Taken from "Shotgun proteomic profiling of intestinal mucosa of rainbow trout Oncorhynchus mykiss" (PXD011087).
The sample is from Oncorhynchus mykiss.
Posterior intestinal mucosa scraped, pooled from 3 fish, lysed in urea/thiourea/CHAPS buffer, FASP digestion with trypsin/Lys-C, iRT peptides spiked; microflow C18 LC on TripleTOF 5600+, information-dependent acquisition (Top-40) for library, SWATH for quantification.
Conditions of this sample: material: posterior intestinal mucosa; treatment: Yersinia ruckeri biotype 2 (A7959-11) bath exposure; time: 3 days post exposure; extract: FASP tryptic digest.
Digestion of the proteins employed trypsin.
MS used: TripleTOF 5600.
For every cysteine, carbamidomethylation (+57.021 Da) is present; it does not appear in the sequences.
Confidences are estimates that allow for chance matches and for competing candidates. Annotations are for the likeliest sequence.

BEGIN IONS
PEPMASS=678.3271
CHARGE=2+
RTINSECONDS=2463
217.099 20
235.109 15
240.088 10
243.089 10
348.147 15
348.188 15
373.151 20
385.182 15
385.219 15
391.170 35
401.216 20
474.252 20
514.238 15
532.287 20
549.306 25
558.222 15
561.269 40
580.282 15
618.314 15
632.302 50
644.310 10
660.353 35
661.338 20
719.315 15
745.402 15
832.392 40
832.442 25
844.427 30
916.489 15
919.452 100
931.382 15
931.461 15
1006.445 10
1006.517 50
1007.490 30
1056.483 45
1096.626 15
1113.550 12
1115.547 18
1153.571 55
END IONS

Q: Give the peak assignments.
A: y5+ at 561.269, y6+ at 632.302, y7+ at 745.402, y8+ at 832.442, y9+ at 919.452, y11+ at 1153.571

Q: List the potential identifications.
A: AMFSSSLASNQGR (confident, 99%)